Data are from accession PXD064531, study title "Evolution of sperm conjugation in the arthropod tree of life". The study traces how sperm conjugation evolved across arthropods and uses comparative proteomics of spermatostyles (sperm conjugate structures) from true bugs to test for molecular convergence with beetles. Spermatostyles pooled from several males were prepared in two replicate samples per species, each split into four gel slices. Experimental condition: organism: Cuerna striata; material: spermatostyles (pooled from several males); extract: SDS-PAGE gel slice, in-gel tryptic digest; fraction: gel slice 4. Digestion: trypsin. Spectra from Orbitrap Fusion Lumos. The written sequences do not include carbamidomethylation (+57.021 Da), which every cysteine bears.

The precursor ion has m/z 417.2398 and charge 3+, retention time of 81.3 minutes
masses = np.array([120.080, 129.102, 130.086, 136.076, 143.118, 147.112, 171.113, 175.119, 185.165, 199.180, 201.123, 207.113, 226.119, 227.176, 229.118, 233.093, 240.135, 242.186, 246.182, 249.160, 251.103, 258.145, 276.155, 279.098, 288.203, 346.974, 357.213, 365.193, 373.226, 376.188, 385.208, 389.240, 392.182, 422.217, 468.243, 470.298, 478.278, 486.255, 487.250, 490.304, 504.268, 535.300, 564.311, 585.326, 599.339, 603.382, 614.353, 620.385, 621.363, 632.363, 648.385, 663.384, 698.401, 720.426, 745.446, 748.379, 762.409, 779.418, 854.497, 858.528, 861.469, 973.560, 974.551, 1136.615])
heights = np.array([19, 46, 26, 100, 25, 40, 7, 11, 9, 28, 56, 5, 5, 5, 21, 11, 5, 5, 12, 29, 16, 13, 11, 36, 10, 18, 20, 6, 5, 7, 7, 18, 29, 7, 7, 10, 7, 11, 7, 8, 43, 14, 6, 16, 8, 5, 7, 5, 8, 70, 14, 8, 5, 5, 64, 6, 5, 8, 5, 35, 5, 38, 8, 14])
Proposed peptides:
  LYDIIKDLEK | very high
Modifications: none
Calculated monoisotopic mass: 1248.6966 Da
Share of listed intensity explained: 74%
Bond coverage: 9 of 9
Order taken from the database: none
Identified fragments: 129.102 y1-H2O, 130.086 y1-NH3, 136.076 imm Y, 147.112 y1, 199.180 internal II-CO, 201.123 internal DI-CO, 227.176 internal II, 229.118 internal DI, 242.186 internal IK, 249.160 a2, 251.103 internal YD-CO, 258.145 y2-H2O, 276.155 y2, 279.098 internal YD, 357.213 internal IKD, 373.226 y6++, 389.240 y3, 392.182 b3, 470.298 internal DIIK, 478.278 y8-H2O++, 486.255 y4-H2O, 487.250 b4-H2O, 504.268 y4, 614.353 y5-H2O, 632.363 y5, 745.446 y6, 858.528 y7, 861.469 b7, 973.560 y8, 974.551 b8, 1136.615 y9